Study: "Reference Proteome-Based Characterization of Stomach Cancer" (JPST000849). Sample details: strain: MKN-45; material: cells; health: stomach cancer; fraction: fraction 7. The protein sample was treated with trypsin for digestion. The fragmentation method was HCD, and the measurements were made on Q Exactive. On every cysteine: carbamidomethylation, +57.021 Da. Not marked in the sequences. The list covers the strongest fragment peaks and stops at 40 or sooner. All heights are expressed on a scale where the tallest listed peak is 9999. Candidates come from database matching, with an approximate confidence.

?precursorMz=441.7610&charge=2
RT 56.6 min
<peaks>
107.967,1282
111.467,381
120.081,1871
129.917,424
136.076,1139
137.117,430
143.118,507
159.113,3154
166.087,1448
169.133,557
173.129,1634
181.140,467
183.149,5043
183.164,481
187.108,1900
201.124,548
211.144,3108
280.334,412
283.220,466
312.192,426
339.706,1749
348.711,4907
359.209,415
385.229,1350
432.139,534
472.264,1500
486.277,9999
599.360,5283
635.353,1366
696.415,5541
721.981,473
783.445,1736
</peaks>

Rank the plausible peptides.
VSPLTFGR[Label:13C(6)] (secure)

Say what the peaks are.
120.081 (immonium F), 159.113 (a2+), 181.140 (y1+), 183.149 (PL-CO internal), 187.108 (b2+), 211.144 (PL internal), 312.192 (PLT internal), 339.706 (y6-H2O++), 348.711 (y6++), 385.229 (y3+), 486.277 (y4+), 599.360 (y5+), 696.415 (y6+), 783.445 (y7+)

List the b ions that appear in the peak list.
b2.

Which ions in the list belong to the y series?
y1, y3, y4, y5, y6 and y7.